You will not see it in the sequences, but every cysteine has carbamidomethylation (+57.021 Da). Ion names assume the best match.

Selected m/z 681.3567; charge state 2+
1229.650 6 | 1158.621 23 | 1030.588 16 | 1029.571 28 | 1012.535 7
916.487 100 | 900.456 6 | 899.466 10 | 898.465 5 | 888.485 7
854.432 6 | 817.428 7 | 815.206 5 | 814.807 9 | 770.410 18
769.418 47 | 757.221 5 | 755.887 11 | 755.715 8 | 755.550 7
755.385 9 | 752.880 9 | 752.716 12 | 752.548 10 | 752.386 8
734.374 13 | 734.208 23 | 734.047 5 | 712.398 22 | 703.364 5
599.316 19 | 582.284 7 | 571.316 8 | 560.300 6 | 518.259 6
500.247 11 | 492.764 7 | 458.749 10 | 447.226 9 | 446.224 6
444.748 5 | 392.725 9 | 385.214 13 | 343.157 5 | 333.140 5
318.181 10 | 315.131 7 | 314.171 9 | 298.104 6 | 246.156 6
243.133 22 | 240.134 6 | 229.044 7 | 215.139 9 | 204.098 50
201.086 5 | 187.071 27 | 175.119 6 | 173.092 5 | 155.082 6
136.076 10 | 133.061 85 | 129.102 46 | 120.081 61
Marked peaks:
F immonium 120.081
y1 133.061
internal EA-CO 173.092
y2-NH3 187.071
internal EA 201.086
y2 204.098
internal LE-CO 215.139
b2-NH3 240.134
internal LE 243.133
internal LEA 314.171
y3-H2O 315.131
internal LGF 318.181
y3 333.140
y4 446.224
internal GFLE 447.226
b8++ 458.749
b4 500.247
a5 571.316
b5-NH3 582.284
b5 599.316
b6 712.398
b7-NH3 752.386
b7 769.418
b8-NH3 899.466
b8 916.487
b9-NH3 1012.535
b9 1029.571
b10 1158.621
b11 1229.650
ID: KQQDVLGFLEAN
Conf.: confident, 99%
Not ruled out: none
Mods: none; Molecular formula: C60H96N16O20; Share of listed intensity explained: 65%; Source protein: Adapter SH3BGRL (SH3BGRL, O75368); Residues the ladder does not order: K1-D4

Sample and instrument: Species sampled: Homo sapiens. Experimental condition: material: frontal cortex; clinical group: Alzheimer's disease. Enzyme used for proteolysis: Lys-N. How were the spectra acquired? On Orbitrap Eclipse, using HCD.